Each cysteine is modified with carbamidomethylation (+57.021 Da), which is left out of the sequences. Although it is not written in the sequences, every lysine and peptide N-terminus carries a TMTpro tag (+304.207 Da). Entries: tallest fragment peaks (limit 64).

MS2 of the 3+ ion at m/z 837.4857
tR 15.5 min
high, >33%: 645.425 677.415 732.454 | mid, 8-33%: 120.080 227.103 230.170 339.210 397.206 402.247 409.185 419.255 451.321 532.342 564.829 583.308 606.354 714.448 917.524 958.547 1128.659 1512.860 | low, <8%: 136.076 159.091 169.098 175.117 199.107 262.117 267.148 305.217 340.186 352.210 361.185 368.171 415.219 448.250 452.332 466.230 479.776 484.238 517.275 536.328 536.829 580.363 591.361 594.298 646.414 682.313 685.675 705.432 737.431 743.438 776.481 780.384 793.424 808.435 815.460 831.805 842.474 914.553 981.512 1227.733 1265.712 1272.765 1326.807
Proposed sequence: NLISPELGVVFFNVPEK
Estimated confidence: 0.99
Modifications: only the fixed ones | Explained intensity: 63% | Backbone bonds with an ion: 12 of 16 | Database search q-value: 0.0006
Identified fragments:
* 677.415 = y3+
* 732.454 = b4+
* 645.425 = b3+
* 451.321 = y1+
* 1128.659 = b8+
* 532.342 = b2+
* 120.080 = immonium F
* 714.448 = b4-H2O+
* 339.210 = y3++
* 419.255 = b1+
* 227.103 = int(PE)
* 958.547 = b6+
* 409.185 = int(FFN)
* 397.206 = int(PELG)
* 776.481 = y4+
* 340.186 = int(PEL)
* 199.107 = int(PE-CO)
* 361.185 = int(FNV)
* 1227.733 = b9+
* 262.117 = int(FN)
* 1265.712 = y8-H2O+
* 831.805 = parent-NH3+++
* 580.363 = y2+
* 1326.807 = b10+

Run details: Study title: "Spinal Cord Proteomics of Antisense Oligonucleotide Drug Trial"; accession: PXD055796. Sampled organism(s): Homo sapiens. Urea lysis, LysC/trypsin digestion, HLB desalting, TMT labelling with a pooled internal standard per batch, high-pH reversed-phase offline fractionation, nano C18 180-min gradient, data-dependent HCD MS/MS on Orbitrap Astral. The protease used was trypsin. The mass spectrometer used was Orbitrap Astral, with HCD as the fragmentation method.